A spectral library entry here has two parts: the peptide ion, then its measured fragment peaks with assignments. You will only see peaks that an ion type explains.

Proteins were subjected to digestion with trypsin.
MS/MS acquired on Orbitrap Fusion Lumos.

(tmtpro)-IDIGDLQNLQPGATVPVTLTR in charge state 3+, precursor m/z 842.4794
[200.14,5] [int NL-CO]
[226.12,5] [int QP]
[228.13,4] [int NL]
[242.15,6] [int LQ]
[243.11,6] [int QN]
[327.17,5] [int PGAT]
[356.19,6] [int LQN]
[418.30,10] [b1]
[426.23,4] [int PGATV]
[533.32,27] [b2]
[556.33,4] [y11++]
[611.35,4] [y12-H2O++]
[611.85,4] [y12-H2O++ isotope]
[646.41,16] [b3]
[669.39,4] [y6-NH3]
[686.42,43] [y6]
[703.43,10] [b4]
[785.48,7] [y7]
[818.46,88] [b5]
[886.53,9] [y8]
[931.54,27] [b6]
[957.57,4] [y9]
[1014.59,11] [y10]
[1059.60,13] [b7]
[1093.63,4] [y11-H2O]
[1111.64,100] [y11]
[1173.64,10] [b8]
[1222.68,5] [y12-NH3]
[1239.70,9] [y12]
[1286.73,5] [b9]
Probability: 0.99

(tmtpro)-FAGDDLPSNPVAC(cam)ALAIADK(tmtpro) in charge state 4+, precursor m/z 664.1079
[281.12,11] [int PSN-H2O]
[299.13,16] [int PSN]
[305.21,12] [whole tag]
[451.32,47] [y1]
[452.28,13] [b1]
[523.32,12] [b2]
[566.29,9] [int PSNPVA]
[566.35,80] [y2]
[637.38,64] [y3]
[695.37,7] [b4]
[750.47,15] [y4]
[810.39,100] [b5]
[821.51,13] [y5]
[923.48,81] [b6]
[1221.60,10] [b9]
Probability: 0.99

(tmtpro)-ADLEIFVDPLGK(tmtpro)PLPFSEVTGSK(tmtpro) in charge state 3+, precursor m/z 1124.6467
[305.21,28] [whole tag]
[376.25,19] [b1]
[451.32,11] [y1]
[491.28,62] [b2]
[538.35,15] [y2]
[595.37,36] [y3]
[604.36,21] [b3]
[696.42,46] [y4]
[700.46,35] [int PLGK(tmtpro)]
[705.41,10] [a4]
[733.40,60] [b4]
[795.49,20] [y5]
[846.49,74] [b5]
[910.60,10] [int PLGK(tmtpro)PL]
[954.06,43] [b12++]
[954.56,57] [b12++ isotope]
[978.07,19] [y13++]
[993.55,47] [b6]
[1011.56,22] [y7]
[1059.12,18] [b14++]
[1059.62,29] [b14++ isotope]
[1083.14,71] [y15++]
[1092.62,30] [b7]
[1207.65,100] [b8]
[1255.68,59] [y9]
[1417.80,9] [b10]
[1465.82,52] [y11]
Probability: 0.99